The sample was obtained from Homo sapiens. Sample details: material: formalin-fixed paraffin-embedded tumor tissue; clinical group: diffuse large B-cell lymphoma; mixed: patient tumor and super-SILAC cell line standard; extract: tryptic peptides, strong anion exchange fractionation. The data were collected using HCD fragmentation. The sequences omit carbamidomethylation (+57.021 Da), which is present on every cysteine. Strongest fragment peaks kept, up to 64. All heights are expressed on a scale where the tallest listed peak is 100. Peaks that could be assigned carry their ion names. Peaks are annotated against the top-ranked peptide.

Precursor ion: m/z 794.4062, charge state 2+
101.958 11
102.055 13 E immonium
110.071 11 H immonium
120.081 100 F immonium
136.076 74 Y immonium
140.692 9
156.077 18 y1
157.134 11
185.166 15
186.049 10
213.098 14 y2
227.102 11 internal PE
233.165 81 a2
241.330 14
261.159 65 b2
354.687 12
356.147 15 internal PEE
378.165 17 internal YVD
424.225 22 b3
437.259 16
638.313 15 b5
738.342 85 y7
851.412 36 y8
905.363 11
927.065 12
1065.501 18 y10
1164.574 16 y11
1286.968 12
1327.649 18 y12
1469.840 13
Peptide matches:
1. FIYVDVLPEEAVGH: 0.99
Elemental formula: C75H110N16O22 | Theoretical neutral mass: 1586.7981 Da | Mass error: -0.1 ppm | Bonds covered: 8 of 13 | Protein match: SAM and SH3 domain-containing protein 3 (SASH3, O75995) | Location: 226-239 | Protein's organism: Homo sapiens | Observed mass: 1586.798 Da | Order not fixed by the main ion series: F1-I2, P8-V12